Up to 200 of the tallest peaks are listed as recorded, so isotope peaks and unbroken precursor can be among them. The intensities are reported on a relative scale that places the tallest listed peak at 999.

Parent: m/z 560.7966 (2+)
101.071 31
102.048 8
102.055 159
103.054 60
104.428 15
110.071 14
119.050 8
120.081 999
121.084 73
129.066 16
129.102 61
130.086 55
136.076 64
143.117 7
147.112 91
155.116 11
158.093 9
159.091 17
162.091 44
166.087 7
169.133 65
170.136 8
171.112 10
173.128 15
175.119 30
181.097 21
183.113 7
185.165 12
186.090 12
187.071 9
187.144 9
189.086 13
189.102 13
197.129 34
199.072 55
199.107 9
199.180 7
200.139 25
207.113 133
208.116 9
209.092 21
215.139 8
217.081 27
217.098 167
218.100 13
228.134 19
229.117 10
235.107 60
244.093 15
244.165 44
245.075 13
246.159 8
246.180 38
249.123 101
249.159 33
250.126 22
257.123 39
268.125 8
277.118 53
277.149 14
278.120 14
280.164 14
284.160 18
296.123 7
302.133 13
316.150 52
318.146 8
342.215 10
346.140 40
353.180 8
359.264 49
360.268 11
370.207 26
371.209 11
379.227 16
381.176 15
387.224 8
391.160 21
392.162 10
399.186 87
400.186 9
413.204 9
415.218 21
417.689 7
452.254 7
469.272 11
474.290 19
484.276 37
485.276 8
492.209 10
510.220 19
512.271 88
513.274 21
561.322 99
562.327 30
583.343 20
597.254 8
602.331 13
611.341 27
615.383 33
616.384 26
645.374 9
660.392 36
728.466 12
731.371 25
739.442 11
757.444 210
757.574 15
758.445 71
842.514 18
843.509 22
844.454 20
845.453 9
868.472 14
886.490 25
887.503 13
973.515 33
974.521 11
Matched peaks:
* 147.11 = y1 +K
* 246.18 = y2 +V
* 359.26 = y3 +L
* 474.29 = y4 +D
* 660.39 = y6 +VS
* 757.44 = y7 +P
* 379.23 = y7++
* 886.49 = y8 +E
* 973.52 = y9 +S
* 235.11 = b2 +FS
* 129.10 = y1-H2O
* 130.09 = y1-NH3
* 868.47 = y8-H2O
* 217.10 = b2-H2O
* 346.14 = b3-H2O
* 207.11 = a2
* 169.13 = internal-PV-CO
* 189.09 = internal-SE-CO
* 197.13 = internal-PV
* 199.07 = internal-SE-H2O
* 217.08 = internal-SE
* 229.12 = internal-DL
* 284.16 = internal-PVS
* 302.13 = internal-VSD
* 316.15 = internal-SDL
* 399.19 = internal-PVSD
* 413.20 = internal-SEPV
* 415.22 = internal-VSDL
* 512.27 = internal-PVSDL
* 611.34 = internal-PVSDLV
* 102.06 = immonium E
* 120.08 = immonium F
* 121.08 = immonium F iso1
* 170.14 = internal-PV-CO iso1
* 208.12 = a2 iso1
* 218.10 = b2-H2O iso1
* 360.27 = y3 iso1
* 400.19 = internal-PVSD iso1
* 513.27 = internal-PVSDL iso1
* 758.45 = y7 iso1
* 974.52 = y9 iso1
Sequence: FSEPVSDLVK (secure, 99%)
Modifications: none
Chemical formula: C51H81N11O17
Error: -2.3 ppm
Matched intensity: 66%
Cleavages seen: 8 of 9
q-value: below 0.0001
From protein: Argininosuccinate lyase (argH, Q7WJI7)
Species: Bordetella bronchiseptica
Observed mass: 1119.579 Da
Residues whose order the peaks leave open: V5-S6

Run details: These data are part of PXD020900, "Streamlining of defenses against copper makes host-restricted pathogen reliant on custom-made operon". Sample from Bordetella bronchiseptica. Conditions of this sample: material: cells; medium: Stainer-Scholte medium. enzyme=trypsin. Instrument for these spectra: Q Exactive.